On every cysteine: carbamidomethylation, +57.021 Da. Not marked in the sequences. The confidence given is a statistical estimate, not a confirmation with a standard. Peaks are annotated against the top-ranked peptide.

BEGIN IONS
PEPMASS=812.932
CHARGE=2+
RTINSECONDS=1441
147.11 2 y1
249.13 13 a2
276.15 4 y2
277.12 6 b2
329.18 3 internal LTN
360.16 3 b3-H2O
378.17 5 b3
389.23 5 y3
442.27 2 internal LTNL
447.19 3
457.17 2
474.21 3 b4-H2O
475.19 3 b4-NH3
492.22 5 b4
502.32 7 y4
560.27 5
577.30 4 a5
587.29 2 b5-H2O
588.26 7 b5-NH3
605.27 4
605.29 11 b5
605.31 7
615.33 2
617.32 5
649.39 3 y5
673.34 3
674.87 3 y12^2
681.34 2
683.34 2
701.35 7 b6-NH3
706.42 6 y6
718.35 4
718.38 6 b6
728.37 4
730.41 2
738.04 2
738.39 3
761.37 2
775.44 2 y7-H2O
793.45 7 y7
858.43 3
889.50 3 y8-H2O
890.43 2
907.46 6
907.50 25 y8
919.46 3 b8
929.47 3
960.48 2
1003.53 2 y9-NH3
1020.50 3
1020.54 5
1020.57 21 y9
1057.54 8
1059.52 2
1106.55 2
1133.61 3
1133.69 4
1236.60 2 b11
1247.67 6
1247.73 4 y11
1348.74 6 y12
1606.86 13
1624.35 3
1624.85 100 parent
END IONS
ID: M[Dioxidation]LTNLINSGFILEK
Probability correct: 85%
Close rivals: something unlisted (15%)
Chemical formula: C72H121N17O23S
Calculated mass: 1623.8542 Da
Bonds covered: 12 of 13
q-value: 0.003
Measured neutral mass: 1623.849 Da

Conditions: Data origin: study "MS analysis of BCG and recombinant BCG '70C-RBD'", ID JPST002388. Recorded for this sample: organism: Mycobacterium bovis BCG; medium: Sauton medium; extract: SDS-PAGE gel band, in-gel trypsin digest. The peptides come from proteins digested with trypsin. Measurements were performed with TripleTOF 5600 as the instrument.